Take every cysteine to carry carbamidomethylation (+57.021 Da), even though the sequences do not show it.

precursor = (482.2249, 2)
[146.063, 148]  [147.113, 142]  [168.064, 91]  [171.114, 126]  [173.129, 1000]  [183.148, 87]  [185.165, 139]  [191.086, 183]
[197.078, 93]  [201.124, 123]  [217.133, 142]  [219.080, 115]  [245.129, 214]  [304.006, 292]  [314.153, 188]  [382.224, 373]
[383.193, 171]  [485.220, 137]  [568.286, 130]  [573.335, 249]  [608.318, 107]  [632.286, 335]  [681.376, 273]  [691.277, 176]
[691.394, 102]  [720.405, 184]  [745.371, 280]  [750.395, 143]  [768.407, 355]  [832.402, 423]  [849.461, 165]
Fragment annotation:
- y(3), 485.220
- y(4), 632.286
- y(5), 745.371
- y(6), 832.402
- b(2), 219.080
- y(4)-CH4SO, 568.286
- y(5)-CH4SO, 681.376
- y(6)-CH4SO, 768.407
- b(3)-H2O, 314.153
- a(2), 191.086
What it could be:
1) MSLFM(+15.99)YR (prob. 0.99)
Molecular formula: C43H66N10O11S2
Calculated monoisotopic mass: 962.4354 Da
Matched intensity: 36%
Bond coverage: 4 of 6
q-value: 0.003
Protein: Phosphodiesterase (pde6a, Q800E7)
Protein's organism: Danio rerio
Measured neutral mass: 962.435 Da
Order not fixed by the main ion series: M5-R7

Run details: The sample material stems from Danio rerio. Conditions of this sample: material: photoreceptor outer segments (retina); genotype: bbs1 knockout; time: adult, 5 months; extract: sucrose gradient enriched outer segments. Proteolysis was carried out with trypsin. Fragmentation: HCD; instrument: Q Exactive HF.